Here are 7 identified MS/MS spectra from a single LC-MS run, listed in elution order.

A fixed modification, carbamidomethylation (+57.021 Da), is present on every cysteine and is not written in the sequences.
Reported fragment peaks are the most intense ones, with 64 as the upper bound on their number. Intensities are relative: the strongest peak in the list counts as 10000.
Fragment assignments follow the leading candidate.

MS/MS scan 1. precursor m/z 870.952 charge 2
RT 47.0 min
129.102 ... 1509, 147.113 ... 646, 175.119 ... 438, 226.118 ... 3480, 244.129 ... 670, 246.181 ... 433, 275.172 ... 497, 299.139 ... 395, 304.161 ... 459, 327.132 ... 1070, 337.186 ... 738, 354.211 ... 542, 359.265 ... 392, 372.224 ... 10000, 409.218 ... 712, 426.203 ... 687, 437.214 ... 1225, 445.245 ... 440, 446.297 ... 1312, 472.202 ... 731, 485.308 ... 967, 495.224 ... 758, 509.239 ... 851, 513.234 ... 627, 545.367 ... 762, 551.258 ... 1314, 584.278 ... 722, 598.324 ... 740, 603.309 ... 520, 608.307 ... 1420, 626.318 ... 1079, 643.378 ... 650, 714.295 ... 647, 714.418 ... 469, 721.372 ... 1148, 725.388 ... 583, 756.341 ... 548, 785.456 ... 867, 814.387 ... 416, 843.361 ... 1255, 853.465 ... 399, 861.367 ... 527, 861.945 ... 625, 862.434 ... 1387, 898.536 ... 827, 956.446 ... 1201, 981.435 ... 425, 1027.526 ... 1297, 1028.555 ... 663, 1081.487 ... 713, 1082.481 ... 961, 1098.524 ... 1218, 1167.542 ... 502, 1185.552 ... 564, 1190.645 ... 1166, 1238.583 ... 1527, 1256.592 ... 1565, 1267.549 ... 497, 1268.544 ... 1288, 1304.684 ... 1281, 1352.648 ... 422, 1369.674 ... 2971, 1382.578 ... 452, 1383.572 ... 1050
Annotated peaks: {"147.113": "y(1)+ +K", "275.172": "y(2)+ +Q", "372.224": "y(3)+ +P", "485.308": "y(4)+ +L", "643.378": "y(6)+ +SA", "714.418": "y(7)+ +A", "785.456": "y(8)+ +A", "898.536": "y(9)+ +L", "1190.645": "y(11)+ +YE", "1304.684": "y(12)+ +N", "721.372": "y(13)++ +H", "437.214": "b(4)+", "551.258": "b(5)+ +N", "843.361": "b(7)+ +YE", "956.446": "b(8)+ +L", "1098.524": "b(10)+ +AA", "1185.552": "b(11)+ +S", "1256.592": "b(12)+ +A", "1369.674": "b(13)+ +L", "129.102": "y(1)-H2O+", "354.211": "y(3)-H2O+", "1081.487": "b(10)-NH3+", "1167.542": "b(11)-H2O+", "584.278": "b(11)-H2O++", "1238.583": "b(12)-H2O+", "1352.648": "b(13)-NH3+", "409.218": "a(4)+", "861.945": "precursor-H2O++", "862.434": "precursor-NH3++", "226.118": "internal-PQ", "1082.481": "b(10)-NH3+ isotope"}
Plausible peptides:
#1 LGEHNYELAASALPQK	very high

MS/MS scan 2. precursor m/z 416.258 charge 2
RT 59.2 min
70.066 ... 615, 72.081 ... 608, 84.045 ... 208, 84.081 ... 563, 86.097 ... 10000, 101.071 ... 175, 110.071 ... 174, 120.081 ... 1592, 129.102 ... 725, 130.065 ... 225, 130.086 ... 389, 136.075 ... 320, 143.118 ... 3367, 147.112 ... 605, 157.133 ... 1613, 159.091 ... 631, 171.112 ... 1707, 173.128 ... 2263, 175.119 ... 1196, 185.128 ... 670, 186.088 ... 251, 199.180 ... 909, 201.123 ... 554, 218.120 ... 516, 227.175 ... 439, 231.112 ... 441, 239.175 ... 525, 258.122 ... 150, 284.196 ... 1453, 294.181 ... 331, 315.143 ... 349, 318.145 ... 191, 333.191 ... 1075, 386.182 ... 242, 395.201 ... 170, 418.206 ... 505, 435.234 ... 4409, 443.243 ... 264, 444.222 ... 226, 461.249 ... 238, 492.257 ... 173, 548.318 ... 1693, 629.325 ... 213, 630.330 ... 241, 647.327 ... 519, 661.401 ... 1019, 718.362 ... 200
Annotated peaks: {"175.119": "y(1)+ +R", "435.234": "y(3)+ +PY", "548.318": "y(4)+ +L", "661.401": "y(5)+ +L", "171.112": "b(2)+ +GL", "284.196": "b(3)+ +L", "418.206": "y(3)-NH3+", "143.118": "a(2)+", "199.180": "internal-LL-CO", "227.175": "internal-LL", "70.066": "Imm-P", "86.097": "Imm-L/I", "136.075": "Imm-Y"}
Plausible peptides:
#1 GLLLPYR	very high

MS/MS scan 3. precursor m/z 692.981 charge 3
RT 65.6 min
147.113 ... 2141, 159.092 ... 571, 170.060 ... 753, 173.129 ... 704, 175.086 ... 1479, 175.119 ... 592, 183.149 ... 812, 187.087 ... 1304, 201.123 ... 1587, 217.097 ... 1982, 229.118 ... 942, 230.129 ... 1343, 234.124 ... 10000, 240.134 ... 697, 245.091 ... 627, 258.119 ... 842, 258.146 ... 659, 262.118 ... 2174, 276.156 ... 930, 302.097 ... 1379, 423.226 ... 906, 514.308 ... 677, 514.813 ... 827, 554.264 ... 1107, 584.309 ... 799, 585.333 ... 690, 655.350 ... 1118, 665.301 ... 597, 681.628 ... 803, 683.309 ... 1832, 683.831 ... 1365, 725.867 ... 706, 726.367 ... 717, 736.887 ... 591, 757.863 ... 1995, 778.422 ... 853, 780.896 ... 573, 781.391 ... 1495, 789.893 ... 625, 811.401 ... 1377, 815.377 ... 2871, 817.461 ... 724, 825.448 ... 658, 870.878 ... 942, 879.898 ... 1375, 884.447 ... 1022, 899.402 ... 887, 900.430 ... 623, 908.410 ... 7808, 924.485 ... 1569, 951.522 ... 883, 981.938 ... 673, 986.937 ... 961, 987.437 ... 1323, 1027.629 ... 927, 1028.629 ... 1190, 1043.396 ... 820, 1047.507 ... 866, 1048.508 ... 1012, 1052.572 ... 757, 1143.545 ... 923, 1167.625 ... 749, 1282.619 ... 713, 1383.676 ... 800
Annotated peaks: {"147.113": "y(1)+ +K", "276.156": "y(2)+ +E", "423.226": "y(3)+ +F", "554.264": "y(4)+ +M", "683.309": "y(5)+ +E", "811.401": "y(6)+ +K", "924.485": "y(7)+ +L", "1052.572": "y(8)+ +K", "1167.625": "y(9)+ +D", "584.309": "y(9)++", "1282.619": "y(10)+ +D", "1383.676": "y(11)+ +T", "757.863": "y(12)++ +M", "815.377": "y(13)++ +D", "879.898": "y(14)++ +E", "908.410": "y(15)++ +G", "981.938": "y(16)++ +F", "262.118": "b(2)+ +NF", "258.146": "y(2)-H2O+", "665.301": "y(5)-H2O+", "683.831": "y(11)-NH3++", "899.402": "y(15)-H2O++", "245.091": "b(2)-NH3+", "234.124": "a(2)+", "302.097": "internal-GED"}
Plausible peptides:
#1 NFGEDMTDDKLKEMFEK	very high

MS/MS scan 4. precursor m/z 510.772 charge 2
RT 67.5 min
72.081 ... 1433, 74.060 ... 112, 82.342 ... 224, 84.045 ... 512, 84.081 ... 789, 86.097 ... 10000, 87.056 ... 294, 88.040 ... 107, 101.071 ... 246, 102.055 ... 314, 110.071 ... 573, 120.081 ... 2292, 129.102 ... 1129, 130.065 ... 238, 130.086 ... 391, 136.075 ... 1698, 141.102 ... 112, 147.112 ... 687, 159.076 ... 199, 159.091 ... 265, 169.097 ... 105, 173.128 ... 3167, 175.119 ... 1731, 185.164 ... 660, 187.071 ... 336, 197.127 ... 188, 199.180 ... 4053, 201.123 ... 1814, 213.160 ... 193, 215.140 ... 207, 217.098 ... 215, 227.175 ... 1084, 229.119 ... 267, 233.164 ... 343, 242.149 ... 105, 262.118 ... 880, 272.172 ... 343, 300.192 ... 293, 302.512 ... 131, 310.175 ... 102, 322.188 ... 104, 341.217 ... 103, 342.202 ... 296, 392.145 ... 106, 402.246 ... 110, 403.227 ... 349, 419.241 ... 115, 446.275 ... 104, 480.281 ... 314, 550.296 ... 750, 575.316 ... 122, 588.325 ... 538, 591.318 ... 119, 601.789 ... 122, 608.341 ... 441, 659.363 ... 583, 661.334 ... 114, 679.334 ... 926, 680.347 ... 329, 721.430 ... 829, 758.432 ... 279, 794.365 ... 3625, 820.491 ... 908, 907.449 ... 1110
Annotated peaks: {"175.119": "y(1)+ +R", "403.227": "y(3)+ +LD", "550.296": "y(4)+ +F", "679.334": "y(5)+ +E", "794.365": "y(6)+ +D", "907.449": "y(7)+ +L", "227.175": "b(2)+ +IL", "342.202": "b(3)+ +D", "661.334": "y(5)-H2O+", "199.180": "a(2)+", "229.119": "internal-LD", "392.145": "internal-DEF", "84.045": "Imm-E-H2O", "86.097": "Imm-L/I", "88.040": "Imm-D", "102.055": "Imm-E", "120.081": "Imm-F"}
Plausible peptides:
#1 ILDEFLDR	very high
Likely co-fragmented peptide: SLVIQFSVK, charge 2, m/z 510.81; its peaks: y(1)+ 147.112, b(2)+ 201.123, b(3)+ 300.192, y(4)+ 480.281, y(5)+ 608.341, y(7)+ 820.491

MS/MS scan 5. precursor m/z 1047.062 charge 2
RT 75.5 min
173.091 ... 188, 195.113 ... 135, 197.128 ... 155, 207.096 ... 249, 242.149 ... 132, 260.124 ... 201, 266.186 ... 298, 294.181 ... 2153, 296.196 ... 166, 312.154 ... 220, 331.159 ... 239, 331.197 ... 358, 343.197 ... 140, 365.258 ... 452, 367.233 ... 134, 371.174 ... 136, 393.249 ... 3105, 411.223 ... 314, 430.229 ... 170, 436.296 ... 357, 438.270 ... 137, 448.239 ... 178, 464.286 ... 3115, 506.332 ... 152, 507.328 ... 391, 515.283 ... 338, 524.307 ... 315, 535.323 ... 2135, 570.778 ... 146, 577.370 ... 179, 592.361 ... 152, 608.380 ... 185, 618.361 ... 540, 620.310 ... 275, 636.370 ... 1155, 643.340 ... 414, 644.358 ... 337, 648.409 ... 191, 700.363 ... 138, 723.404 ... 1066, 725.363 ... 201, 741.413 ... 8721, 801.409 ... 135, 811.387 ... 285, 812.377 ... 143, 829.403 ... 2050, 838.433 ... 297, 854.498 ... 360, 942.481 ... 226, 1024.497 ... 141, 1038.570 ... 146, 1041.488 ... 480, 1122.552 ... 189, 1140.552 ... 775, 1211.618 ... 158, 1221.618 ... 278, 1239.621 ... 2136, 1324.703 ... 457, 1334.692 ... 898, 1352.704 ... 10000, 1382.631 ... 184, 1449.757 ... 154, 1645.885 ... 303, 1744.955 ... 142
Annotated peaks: {"207.096": "y(2)+ +TS", "448.239": "y(5)+ +VAA", "644.358": "y(7)+ +PV", "741.413": "y(8)+ +P", "854.498": "y(9)+ +I", "515.283": "b(5)+", "643.340": "b(7)+ +GA", "700.363": "b(8)+ +G", "829.403": "b(9)+ +E", "1041.488": "b(11)+ +PD", "1140.552": "b(12)+ +V", "570.778": "b(12)++", "1239.621": "b(13)+ +V", "620.310": "b(13)++", "1352.704": "b(14)+ +I", "1449.757": "b(15)+ +P", "1645.885": "b(17)+ +PV", "1744.955": "b(18)+ +V", "260.124": "y(3)-H2O+", "331.159": "y(4)-H2O+", "430.229": "y(5)-H2O+", "723.404": "y(8)-H2O+", "811.387": "b(9)-H2O+", "812.377": "b(9)-NH3+", "1122.552": "b(12)-H2O+", "1221.618": "b(13)-H2O+", "1334.692": "b(14)-H2O+", "801.409": "a(9)+", "1211.618": "a(13)+", "1324.703": "a(14)+", "173.091": "internal-AT", "195.113": "internal-PP", "197.128": "internal-PV", "242.149": "internal-VAA", "294.181": "internal-PPV", "296.196": "internal-PVV", "312.154": "internal-PDV", "343.197": "internal-VAAT", "367.233": "internal-PVVA", "393.249": "internal-PPVV", "411.223": "internal-PDVV", "438.270": "internal-PVVAA", "464.286": "internal-PPVVA", "524.307": "internal-PDVVI", "535.323": "internal-PPVVAA"}
Plausible peptides:
#1 KTVADGAGEPDVVIPPVVAATS	very high

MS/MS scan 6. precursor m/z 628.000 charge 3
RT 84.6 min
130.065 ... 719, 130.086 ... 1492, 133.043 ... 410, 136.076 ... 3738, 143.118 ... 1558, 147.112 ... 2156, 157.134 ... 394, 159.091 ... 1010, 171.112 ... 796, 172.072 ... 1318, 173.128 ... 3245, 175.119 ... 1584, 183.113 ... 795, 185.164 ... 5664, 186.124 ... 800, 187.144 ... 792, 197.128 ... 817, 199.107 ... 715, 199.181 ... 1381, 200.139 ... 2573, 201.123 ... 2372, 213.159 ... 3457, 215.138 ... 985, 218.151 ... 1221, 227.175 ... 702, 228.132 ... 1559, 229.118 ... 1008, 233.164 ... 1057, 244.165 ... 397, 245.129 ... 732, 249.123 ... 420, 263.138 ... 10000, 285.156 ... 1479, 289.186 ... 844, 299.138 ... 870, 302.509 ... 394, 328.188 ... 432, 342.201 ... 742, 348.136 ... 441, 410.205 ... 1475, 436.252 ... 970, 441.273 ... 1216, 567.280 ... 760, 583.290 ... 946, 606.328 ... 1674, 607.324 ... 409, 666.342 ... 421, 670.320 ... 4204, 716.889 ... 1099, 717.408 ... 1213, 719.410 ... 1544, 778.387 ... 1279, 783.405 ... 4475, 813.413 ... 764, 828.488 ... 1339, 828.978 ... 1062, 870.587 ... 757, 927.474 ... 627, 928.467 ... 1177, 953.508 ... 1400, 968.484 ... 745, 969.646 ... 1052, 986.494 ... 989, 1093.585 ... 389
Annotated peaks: {"147.112": "y(1)+ +K", "218.151": "y(2)+ +A", "289.186": "y(3)+ +A", "436.252": "y(4)+ +F", "583.290": "y(5)+ +M[+15.9949]", "670.320": "y(6)+ +S", "783.405": "y(7)+ +L", "953.508": "y(9)+ +GI", "213.159": "b(2)+ +IV", "441.273": "b(4)+ +LD", "986.494": "b(10)+", "130.086": "y(1)-NH3+", "200.139": "y(2)-H2O+", "201.123": "y(2)-NH3+", "719.410": "y(7)-CH4SO+", "968.484": "b(10)-H2O+", "185.164": "a(2)+", "328.188": "internal-VLD", "342.201": "internal-LDI", "133.043": "Imm-C(cam)"}
Plausible peptides:
#1 IVLDIGCGTGILSM[+15.9949]FAAK	very high

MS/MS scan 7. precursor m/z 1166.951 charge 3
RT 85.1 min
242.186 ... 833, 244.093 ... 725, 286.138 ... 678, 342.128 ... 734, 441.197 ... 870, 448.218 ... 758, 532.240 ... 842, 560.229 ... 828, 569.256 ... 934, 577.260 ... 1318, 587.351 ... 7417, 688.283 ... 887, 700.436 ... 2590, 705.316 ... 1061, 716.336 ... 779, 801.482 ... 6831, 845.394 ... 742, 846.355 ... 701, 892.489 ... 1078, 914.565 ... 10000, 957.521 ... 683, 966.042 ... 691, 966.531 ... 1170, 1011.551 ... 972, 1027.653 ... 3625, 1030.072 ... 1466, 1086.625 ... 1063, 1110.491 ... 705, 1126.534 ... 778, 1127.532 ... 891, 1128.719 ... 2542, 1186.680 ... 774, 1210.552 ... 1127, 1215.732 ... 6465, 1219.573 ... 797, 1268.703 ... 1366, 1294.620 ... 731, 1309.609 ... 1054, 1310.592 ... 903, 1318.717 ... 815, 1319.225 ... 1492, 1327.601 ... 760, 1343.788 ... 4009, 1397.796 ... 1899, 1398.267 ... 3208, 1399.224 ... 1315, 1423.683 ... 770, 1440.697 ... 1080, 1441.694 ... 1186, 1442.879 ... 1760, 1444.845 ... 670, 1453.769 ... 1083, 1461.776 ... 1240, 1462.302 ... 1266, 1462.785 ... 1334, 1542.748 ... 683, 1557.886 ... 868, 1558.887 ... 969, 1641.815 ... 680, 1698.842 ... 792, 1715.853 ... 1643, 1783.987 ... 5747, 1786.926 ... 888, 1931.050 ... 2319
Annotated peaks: {"587.351": "y(5)+", "700.436": "y(6)+ +L", "801.482": "y(7)+ +T", "914.565": "y(8)+ +I", "1027.653": "y(9)+ +I", "1215.732": "y(11)+ +ST", "1343.788": "y(12)+ +Q", "1442.879": "y(13)+ +V", "1557.886": "y(14)+ +D", "1783.987": "y(16)+ +PE", "892.489": "y(16)++", "1931.050": "y(17)+ +F", "966.042": "y(17)++", "1030.072": "y(18)++ +K", "1086.625": "y(19)++ +L", "1186.680": "y(21)++ +TV", "1318.717": "y(23)++ +TY", "1461.776": "y(26)++ +QGT", "448.218": "b(4)+", "577.260": "b(5)+ +E", "705.316": "b(6)+ +Q", "1327.601": "b(12)+", "1440.697": "b(13)+ +L", "1715.853": "b(15)+ +KF", "957.521": "y(17)-NH3++", "560.229": "b(5)-NH3+", "688.283": "b(6)-NH3+", "846.355": "b(8)-NH3+", "1110.491": "b(10)-NH3+", "1210.552": "b(11)-H2O+", "1309.609": "b(12)-H2O+", "1310.592": "b(12)-NH3+", "1423.683": "b(13)-NH3+", "1698.842": "b(15)-NH3+", "242.186": "internal-LK", "244.093": "internal-NE", "342.128": "internal-PED", "441.197": "internal-PEDV", "569.256": "internal-PEDVQ", "1319.225": "y(23)++ isotope", "1441.694": "b(13)+ isotope", "1558.887": "y(14)+ isotope"}
Plausible peptides:
#1 LGYNEQGTTYTVLKFPEDVQSTIITLPTTLR	very high

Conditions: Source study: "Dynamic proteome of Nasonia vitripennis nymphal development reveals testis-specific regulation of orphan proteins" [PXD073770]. The sample was taken from Nasonia vitripennis. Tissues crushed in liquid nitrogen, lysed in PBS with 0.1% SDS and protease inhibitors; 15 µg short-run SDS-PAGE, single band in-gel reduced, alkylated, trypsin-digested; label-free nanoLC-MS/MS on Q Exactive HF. Digestion enzyme: trypsin. Spectrometer: Q Exactive HF.